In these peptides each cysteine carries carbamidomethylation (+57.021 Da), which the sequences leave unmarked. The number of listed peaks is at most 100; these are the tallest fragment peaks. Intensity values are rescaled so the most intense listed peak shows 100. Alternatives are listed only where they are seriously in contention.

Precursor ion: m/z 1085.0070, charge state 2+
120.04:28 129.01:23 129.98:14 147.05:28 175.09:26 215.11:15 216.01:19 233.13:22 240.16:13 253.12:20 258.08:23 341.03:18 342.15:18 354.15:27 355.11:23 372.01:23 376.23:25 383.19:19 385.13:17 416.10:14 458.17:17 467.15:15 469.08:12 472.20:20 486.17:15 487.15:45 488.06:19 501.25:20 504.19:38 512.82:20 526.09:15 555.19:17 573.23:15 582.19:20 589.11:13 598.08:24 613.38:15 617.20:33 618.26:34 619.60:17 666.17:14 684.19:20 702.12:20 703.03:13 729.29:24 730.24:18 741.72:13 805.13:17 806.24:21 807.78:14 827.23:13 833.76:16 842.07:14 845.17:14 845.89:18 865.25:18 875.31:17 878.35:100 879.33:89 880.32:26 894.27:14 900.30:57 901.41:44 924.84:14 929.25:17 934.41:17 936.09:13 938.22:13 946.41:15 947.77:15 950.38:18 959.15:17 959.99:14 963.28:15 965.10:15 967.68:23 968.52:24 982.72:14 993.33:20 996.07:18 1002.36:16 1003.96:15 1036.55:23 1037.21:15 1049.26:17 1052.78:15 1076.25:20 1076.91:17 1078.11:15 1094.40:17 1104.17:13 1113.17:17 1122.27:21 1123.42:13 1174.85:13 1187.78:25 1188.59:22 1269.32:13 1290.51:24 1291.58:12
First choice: FSHDSQYQEFPWLQTQK [firm, 99%]
Precursor mass error: +1.4 ppm; Bond coverage: 11 of 16; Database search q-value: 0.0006
Fragment assignments: 129.01 is y1-H2O | 147.05 is y1 | 258.08 is y2-NH3 | 354.15 is b3-H2O | 372.01 is b3 | 376.23 is y3 | 469.08 is b4-H2O | 486.17 is y4-H2O | 487.15 is b4 | 488.06 is b4 13C | 504.19 is y4 | 617.20 is y5 | 684.19 is b6-H2O | 702.12 is b6 | 842.07 is y13 2+ | 865.25 is b7 | 900.30 is y7 | 993.33 is b8 | 1122.27 is b9 | 1123.42 is b9 13C | 1269.32 is b10

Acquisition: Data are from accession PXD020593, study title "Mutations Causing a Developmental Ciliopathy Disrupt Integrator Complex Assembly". The study covers Drosophila melanogaster and Homo sapiens. The sample: strain: S2. Digestion protease: trypsin. The instrument in this experiment was Orbitrap Fusion. The fragment scans are low resolution (about ±0.5 m/z).